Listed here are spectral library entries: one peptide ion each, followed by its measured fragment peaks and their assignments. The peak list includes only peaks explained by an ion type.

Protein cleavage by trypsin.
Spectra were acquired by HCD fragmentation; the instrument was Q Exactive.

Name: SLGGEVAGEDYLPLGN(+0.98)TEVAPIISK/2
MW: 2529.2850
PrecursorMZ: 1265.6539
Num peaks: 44
211.144 2 int LP
234.145 6 y2
244.092 3 int GGE
343.161 3 int GGEV
347.228 9 y3
357.176 3 int LGGE
426.198 10 b5-18
444.208 8 b5
515.287 3 a6
525.266 8 b6-18
543.277 7 b6
557.366 40 y5
586.316 2 a7
596.305 8 b7-18
614.313 6 b7
628.404 23 y6
653.329 3 b8-18
671.333 3 b8
727.476 6 y7
782.375 4 b9-18
800.377 6 b9
856.514 3 y8
897.390 3 b10-18
915.408 7 b10
957.567 6 y9
1050.473 3 a11
1060.458 8 b11-18
1072.602 3 y10
1078.467 14 b11
1129.617 12 y11
1173.544 11 b12-18
1191.553 18 b12
1321.741 3 y13-18
1339.749 100 y13
1452.836 16 y14
1615.897 8 y15
1730.925 11 y16
1841.927 5 y17-18
1859.975 3 y17
1898.967 3 y18-18
1902.896 3 b19
1916.991 17 y18
1973.951 5 b20
1988.035 15 y19
Chance of being right: 98%